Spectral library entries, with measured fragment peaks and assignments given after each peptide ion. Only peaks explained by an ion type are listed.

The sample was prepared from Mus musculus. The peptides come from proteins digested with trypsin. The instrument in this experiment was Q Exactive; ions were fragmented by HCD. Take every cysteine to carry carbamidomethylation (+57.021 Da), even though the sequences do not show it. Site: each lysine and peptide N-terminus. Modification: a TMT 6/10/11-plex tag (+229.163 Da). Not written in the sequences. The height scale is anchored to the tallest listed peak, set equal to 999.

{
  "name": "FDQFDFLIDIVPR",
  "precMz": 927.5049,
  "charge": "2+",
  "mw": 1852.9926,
  "productMz": [120.081,158.092,175.119,230.170,255.145,272.172,349.244,377.239,484.324,492.265,592.329,620.324,882.417,972.585,1029.485,1142.568,1370.681],
  "y": [541,130,393,901,427,373,69,250,999,750,68,89,610,194,234,107,215],
  "annotation": ["immonium F","y1-NH3","y1","whole tag","y2-NH3","y2","a1","b1","y4","b2","a3","b3","b5","y8","b6","b7","b9"]
}
Match confidence: firm

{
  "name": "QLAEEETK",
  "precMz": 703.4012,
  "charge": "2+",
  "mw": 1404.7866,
  "productMz": [230.171,330.234,358.229,376.276,443.320,471.314,477.324,542.350,606.367,671.392,694.392,694.895,735.411,800.438,864.456,901.485,929.479,935.490,1048.578],
  "y": [999,187,481,319,88,261,231,155,130,145,43,114,122,97,82,28,100,102,118],
  "annotation": ["whole tag","a1","b1","y1","a2","b2","y2","b3","y3","b4","precursor-H2O²⁺","precursor-NH3²⁺","y4","b5","y5","a6","b6","y6","y7"]
}
Match confidence: firm

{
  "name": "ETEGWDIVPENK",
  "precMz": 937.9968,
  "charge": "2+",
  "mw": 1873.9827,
  "productMz": [199.108,227.103,230.170,331.218,359.213,376.275,432.266,460.260,490.319,561.305,589.303,646.326,716.414,815.479,928.563,947.432,1060.519,1159.587],
  "y": [65,80,999,98,235,297,46,102,214,59,171,107,622,77,67,456,153,82],
  "annotation": ["internal PE-CO","internal PE","whole tag","a1","b1","y1","a2","b2","y2","a3","b3","b4","y4","y5","y6","b6","b7","b8"]
}
Match confidence: firm

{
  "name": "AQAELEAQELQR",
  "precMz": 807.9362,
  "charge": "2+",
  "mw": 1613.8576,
  "productMz": [101.072,112.087,175.119,200.103,230.171,243.134,258.109,273.212,286.151,301.207,401.271,416.263,429.267,472.309,500.304,601.351,629.346,742.431,744.399,871.473,873.444,942.513,986.524,1186.604,1187.607,1199.610,1297.632,1314.673],
  "y": [85,81,583,78,999,97,92,271,120,438,87,215,408,80,172,101,461,180,233,290,80,187,92,83,107,92,82,89],
  "annotation": ["immonium Q","immonium R-NH3","y1","internal QA","whole tag","internal EL","internal QE","a1","y2-NH3","b1","a2","y3","b2","a3","b3","a4","b4","b5","y6","b6","y7","b7","y8","y10","y10 iso1","b9","y11-NH3","y11"]
}
Match confidence: firm